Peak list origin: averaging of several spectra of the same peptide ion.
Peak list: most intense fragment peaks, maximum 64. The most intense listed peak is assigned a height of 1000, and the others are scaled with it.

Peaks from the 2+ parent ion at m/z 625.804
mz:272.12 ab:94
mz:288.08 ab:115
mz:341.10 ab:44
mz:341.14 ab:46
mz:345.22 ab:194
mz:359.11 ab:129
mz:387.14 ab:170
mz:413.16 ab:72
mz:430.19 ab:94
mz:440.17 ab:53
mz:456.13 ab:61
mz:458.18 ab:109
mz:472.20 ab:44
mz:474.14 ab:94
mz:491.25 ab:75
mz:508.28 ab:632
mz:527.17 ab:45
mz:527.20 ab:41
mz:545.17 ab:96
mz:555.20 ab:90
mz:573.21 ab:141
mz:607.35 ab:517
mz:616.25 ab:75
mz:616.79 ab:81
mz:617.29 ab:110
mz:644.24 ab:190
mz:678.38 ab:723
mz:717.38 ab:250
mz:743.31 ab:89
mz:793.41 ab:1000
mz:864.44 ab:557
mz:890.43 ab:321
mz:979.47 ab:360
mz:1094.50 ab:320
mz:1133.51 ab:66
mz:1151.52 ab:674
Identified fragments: 345.22: y3 +GLR, 508.28: y4 +Y, 607.35: y5 +V, 678.38: y6 +A, 793.41: y7 +D, 864.44: y8 +A, 979.47: y9 +D, 1094.50: y10 +D, 1151.52: y11 +G, 272.12: b3 +VGD, 387.14: b4 +D, 458.18: b5 +A, 573.21: b6 +D, 644.24: b7 +A, 743.31: b8 +V, 491.25: y4-NH3, 1133.51: y11-H2O, 440.17: b5-H2O, 555.20: b6-H2O, 430.19: a5, 616.25: a7, 616.79: parent-H2O^2, 617.29: parent-NH3^2, 288.08: internal GDD, 359.11: internal GDDA
Leading candidate: VGDDADAVYGLR
Reliability: 99%
Also possible: -
PTMs: none
Molecular formula: C53H83N15O20
Backbone bonds with an ion: 9 of 11
Residues the ladder does not order: G10-R12

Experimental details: The specimen is from Zea mays. Fragmentation method: CID.